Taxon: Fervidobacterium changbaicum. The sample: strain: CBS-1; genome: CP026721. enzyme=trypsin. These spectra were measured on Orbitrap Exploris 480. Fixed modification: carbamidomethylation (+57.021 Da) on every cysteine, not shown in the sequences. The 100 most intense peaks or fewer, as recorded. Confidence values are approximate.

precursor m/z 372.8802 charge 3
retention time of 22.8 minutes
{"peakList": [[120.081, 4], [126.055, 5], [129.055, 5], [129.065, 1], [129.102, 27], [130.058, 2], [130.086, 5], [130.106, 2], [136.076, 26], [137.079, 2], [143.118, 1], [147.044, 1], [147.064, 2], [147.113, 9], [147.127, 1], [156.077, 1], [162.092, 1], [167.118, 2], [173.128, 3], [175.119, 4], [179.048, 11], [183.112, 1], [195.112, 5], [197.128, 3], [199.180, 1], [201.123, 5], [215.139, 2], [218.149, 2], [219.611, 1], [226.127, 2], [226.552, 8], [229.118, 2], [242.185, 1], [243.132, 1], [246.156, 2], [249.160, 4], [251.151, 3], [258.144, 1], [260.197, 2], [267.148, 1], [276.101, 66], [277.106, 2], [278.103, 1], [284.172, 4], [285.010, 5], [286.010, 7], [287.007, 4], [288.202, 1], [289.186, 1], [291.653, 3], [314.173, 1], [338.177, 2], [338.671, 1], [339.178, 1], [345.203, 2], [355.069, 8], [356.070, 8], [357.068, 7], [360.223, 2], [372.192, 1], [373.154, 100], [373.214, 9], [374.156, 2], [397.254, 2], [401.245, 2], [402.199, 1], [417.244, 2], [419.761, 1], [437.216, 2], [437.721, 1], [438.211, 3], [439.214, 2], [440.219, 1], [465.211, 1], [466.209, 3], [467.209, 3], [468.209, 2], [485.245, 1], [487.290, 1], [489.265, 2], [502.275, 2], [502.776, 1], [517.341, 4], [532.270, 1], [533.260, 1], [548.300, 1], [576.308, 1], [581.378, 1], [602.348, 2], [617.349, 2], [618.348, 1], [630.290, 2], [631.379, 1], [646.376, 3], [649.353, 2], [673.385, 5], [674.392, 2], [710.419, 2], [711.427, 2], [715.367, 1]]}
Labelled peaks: 147.113 -> y1 +K | 218.149 -> y2 +A | 289.186 -> y3 +A | 360.223 -> y4 +A | 489.265 -> y5 +E | 602.348 -> y6 +I | 673.385 -> y7 +A | 401.245 -> y8^2+ +K | 502.275 -> y10^2+ +SD | 201.123 -> b2 +IS | 258.144 -> b5^2+ +DKA | 129.102 -> y1-H2O | 130.086 -> y1-NH3 | 183.112 -> b2-H2O | 173.128 -> a2 | 130.106 -> y1-H2O 13C | 502.776 -> y10^2+ 13C | 674.392 -> y7 13C
Top candidate: ISDKAIEAAAK (90%)
Mods: none; Molecular formula: C48H85N13O17; Calculated monoisotopic mass: 1115.6186 Da; Share of listed intensity explained: 16%; Cleavages seen: 10 of 10; Taxon: Fervidobacterium changbaicum; Observed mass: 1115.619 Da